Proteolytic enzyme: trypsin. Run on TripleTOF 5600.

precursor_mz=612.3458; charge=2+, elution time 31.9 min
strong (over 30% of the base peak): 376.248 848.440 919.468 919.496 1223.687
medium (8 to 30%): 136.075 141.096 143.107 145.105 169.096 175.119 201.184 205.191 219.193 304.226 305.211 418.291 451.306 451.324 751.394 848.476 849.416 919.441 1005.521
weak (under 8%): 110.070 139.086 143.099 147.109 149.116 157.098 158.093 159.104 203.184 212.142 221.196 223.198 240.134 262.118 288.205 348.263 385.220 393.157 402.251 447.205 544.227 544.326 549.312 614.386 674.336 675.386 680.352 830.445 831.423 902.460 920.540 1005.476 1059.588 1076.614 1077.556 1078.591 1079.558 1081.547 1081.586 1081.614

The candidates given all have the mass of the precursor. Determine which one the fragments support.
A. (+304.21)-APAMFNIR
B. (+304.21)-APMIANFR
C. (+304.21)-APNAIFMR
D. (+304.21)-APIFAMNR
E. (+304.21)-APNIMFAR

Candidate A: (+304.21)-APAMFNIR. A count of matched b and y ions gives 9 for A, 4 for B, 4 for C, 4 for D and 4 for E.

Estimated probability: 99%
Peak assignments: 175.119 y(1), 288.205 y(2), 402.251 y(3), 549.312 y(4), 680.352 y(5), 751.394 y(6), 848.440 y(7), 376.248 b(1), 675.386 b(4), 158.093 y(1)-NH3, 385.220 y(3)-NH3, 831.423 y(7)-NH3, 919.468 b(6)-NH3, 1223.687 precursor, 393.157 MFN internal, 447.205 PAMF internal, 674.336 PAMFNI internal, 305.211 cleaved tag